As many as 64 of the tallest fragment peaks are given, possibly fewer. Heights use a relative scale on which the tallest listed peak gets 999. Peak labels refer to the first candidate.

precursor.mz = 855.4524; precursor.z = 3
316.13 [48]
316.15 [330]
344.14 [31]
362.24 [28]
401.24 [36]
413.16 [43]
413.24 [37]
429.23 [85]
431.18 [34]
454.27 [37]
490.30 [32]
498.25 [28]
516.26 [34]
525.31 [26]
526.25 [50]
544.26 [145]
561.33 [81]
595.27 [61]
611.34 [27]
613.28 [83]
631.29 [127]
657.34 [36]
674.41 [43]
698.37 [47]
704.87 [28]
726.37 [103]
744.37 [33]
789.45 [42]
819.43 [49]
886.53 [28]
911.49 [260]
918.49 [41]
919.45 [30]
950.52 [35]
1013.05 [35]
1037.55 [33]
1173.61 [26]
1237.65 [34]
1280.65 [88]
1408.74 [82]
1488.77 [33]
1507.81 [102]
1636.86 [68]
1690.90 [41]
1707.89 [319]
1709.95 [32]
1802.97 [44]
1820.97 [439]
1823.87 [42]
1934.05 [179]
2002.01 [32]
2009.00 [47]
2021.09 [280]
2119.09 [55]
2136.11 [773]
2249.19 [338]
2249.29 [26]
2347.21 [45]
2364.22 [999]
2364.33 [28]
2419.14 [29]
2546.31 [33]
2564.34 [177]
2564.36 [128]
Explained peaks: [(316.15, "b3"), (344.14, "int DLD"), (362.24, "y3"), (401.24, "a4"), (413.24, "int IAEV"), (429.23, "b4"), (490.30, "y4"), (516.26, "a5"), (526.25, "b5-18"), (544.26, "b5"), (561.33, "y5"), (613.28, "b6-18"), (631.29, "b6"), (674.41, "y6"), (704.87, "y12^2"), (726.37, "b7-18"), (744.37, "b7"), (789.45, "y7"), (918.49, "y8"), (1173.61, "y21-18^2"), (1280.65, "y11"), (1408.74, "y12"), (1507.81, "y13"), (1636.86, "y14"), (1707.89, "y15"), (1802.97, "y16-18"), (1820.97, "y16"), (1934.05, "y17"), (2021.09, "y18"), (2119.09, "y19-17"), (2136.11, "y19"), (2249.19, "y20"), (2347.21, "y21-17"), (2364.22, "y21"), (2564.34, "p")]
Assignment: SLDLDSIIAEVKAQYEDIAQKSK
Est. probability: 99%
Runners-up: none in contention
Theoretical neutral mass: 2563.3381 Da
Mass error: -1.1 ppm
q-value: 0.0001

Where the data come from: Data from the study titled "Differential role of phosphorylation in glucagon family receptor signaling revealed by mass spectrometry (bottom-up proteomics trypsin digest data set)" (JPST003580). The sample was prepared from Homo sapiens. Proteins were subjected to digestion with trypsin.